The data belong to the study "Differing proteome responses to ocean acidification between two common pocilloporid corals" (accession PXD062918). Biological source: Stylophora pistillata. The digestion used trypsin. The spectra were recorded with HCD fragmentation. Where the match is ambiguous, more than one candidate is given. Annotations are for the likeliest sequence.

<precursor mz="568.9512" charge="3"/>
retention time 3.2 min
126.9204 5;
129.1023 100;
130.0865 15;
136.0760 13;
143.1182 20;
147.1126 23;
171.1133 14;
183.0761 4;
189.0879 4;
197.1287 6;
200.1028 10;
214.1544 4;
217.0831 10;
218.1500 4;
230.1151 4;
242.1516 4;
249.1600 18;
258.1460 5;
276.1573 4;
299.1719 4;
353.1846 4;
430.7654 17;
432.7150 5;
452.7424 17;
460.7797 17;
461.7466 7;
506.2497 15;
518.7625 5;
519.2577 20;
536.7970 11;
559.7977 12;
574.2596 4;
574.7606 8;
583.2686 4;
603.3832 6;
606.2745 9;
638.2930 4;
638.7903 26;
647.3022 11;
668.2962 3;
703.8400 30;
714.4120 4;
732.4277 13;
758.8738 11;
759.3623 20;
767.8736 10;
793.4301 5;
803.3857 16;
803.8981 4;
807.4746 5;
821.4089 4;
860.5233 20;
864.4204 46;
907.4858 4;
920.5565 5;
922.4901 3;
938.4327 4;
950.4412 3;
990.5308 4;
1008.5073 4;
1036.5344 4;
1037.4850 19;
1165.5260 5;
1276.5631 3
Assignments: 129.1023 -> y1-H2O, 130.0865 -> y1-NH3, 143.1182 -> a2, 147.1126 -> y1, 171.1133 -> b2, 258.1460 -> y2-H2O, 276.1573 -> y2, 299.1719 -> b3, 574.2596 -> y10-H2O(2+), 574.7606 -> y10-NH3(2+), 583.2686 -> y10(2+), 606.2745 -> y5, 638.2930 -> y11-H2O(2+), 638.7903 -> y11-NH3(2+), 647.3022 -> y11(2+), 703.8400 -> y12(2+), 758.8738 -> y13-H2O(2+), 759.3623 -> y13-NH3(2+), 767.8736 -> y13(2+), 803.3857 -> y14(2+), 821.4089 -> y7, 950.4412 -> y8, 1037.4850 -> y9, 1165.5260 -> y10, 1276.5631 -> y11-NH3
Putative peptide: VAQLQQSESKSDQEK [confident]
Elemental formula: C69H117N21O29
Intensity explained: 52%
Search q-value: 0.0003
Source protein: Rootletin (CROCC, A0A2B4S4W2)
Location: 1667-1681
Taxon: Stylophora pistillata